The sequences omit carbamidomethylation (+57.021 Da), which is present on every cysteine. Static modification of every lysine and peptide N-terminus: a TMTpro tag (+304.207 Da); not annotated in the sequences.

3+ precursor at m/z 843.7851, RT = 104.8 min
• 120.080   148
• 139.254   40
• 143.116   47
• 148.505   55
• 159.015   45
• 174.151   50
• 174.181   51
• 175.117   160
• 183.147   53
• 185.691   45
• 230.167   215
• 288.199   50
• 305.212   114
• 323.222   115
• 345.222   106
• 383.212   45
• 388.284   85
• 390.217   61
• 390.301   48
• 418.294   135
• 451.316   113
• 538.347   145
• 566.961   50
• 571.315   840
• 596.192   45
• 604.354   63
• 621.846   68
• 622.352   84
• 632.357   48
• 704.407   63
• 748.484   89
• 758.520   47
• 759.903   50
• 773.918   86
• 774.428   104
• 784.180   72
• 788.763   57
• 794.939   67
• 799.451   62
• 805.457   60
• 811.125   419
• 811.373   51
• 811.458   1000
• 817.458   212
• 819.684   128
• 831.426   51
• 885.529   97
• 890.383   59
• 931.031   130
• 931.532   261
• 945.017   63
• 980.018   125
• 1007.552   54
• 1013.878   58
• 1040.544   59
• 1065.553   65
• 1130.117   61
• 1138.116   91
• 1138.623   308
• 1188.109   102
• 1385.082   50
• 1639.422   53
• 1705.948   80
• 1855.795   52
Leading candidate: IGS(+79.97)LIDVNQSKDPEGLR, 0.90
Molecular formula: C94[13C]14H184N25[15N]4O37P
Theoretical neutral mass: 2528.3497 Da
Precursor error: -6.4 ppm
Observed mass: 2528.333 Da
Peak identities: 175.12 = y1; 288.20 = y2; 305.21 = tag ion; 345.22 = y3; 390.30 = a1; 418.29 = b1; 571.32 = y5; 773.92 = y11^2; 774.43 = int. KDPE; 811.13 = parent-98^3; 811.46 = parent-98^3 iso1; 885.53 = b6-98; 931.03 = b12-98^2; 931.53 = b12-98^2 iso1; 980.02 = b12^2

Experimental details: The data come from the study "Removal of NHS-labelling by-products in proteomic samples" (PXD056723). Organisms in this study: Homo sapiens and Bos taurus. Sample details: strain: Expi293; material: cell line tryptic peptides; treatment: pooled quench conditions; extract: phosphopeptide enriched (Zr IMAC); pooled channels: Tris, hydroxylamine, methylamine quench. The protease here was trypsin. Data were collected with HCD fragmentation on Orbitrap Ascend.